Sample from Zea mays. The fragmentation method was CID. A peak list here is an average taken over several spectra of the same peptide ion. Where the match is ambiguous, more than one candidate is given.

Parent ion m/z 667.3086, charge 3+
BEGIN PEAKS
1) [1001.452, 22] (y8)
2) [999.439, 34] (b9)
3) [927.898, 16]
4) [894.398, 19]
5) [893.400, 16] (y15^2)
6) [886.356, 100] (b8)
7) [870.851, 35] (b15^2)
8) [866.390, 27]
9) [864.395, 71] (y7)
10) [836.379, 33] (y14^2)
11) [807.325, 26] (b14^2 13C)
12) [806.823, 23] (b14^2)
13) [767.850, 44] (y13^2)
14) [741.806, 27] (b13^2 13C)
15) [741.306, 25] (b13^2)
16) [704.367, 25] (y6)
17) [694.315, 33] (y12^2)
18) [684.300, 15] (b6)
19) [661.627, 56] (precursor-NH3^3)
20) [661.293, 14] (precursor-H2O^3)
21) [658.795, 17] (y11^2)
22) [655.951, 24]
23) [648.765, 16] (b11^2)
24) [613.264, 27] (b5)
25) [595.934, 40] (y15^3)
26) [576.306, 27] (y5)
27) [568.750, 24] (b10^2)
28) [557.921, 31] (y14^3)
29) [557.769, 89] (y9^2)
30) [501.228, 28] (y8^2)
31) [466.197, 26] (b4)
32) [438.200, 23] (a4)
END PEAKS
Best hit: DVNHFASDIHC(+57.02)QGMQLK - 0.99
Mods: carbamidomethylation on C11
Molecular formula: C84H130N26O27S2
Calculated monoisotopic mass: 1998.9040 Da
Matched intensity: 92%
Cleavages seen: 13 of 16
Residues whose order the peaks leave open: D1-V2, S7-D8, L16-K17